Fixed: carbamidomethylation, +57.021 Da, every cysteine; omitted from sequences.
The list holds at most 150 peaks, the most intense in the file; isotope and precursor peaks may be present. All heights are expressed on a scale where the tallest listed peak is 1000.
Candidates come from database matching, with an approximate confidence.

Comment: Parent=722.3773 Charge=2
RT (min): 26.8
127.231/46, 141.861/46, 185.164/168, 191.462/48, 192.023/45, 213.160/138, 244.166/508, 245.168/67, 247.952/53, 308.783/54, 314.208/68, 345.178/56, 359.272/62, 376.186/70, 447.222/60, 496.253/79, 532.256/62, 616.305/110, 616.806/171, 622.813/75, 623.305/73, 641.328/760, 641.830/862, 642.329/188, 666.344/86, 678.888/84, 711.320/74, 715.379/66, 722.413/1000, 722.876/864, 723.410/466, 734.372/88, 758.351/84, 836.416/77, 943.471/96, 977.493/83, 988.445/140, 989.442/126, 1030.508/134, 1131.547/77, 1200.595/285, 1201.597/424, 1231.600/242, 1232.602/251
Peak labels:
m/z 244.17: y2
m/z 496.25: y4
m/z 758.35: y6
m/z 1231.60: y11
m/z 616.31: y11++
m/z 213.16: b2
m/z 314.21: b3
m/z 1200.60: b11
m/z 185.16: a2
m/z 376.19: internal-IFD
m/z 447.22: internal-AIFD
m/z 245.17: y2 isotope
m/z 1232.60: y11 isotope
Candidate sequences:
* IVTTSAIFDHDPK | 90%
Mods: none; Formula: C65H102N16O21; Calculated monoisotopic mass: 1442.7405 Da; Bonds covered: 5 of 12; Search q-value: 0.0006; Taxon: Ferrimicrobium acidiphilum; Precursor neutral mass: 1442.740 Da

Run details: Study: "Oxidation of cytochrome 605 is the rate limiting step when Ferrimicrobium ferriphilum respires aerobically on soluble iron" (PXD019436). Sample organism: Ferrimicrobium acidiphilum DSM 19497. Conditions of this sample: strain: DSM 19497; material: cells. Cleaved with trypsin. Acquisition: HCD on Orbitrap Fusion.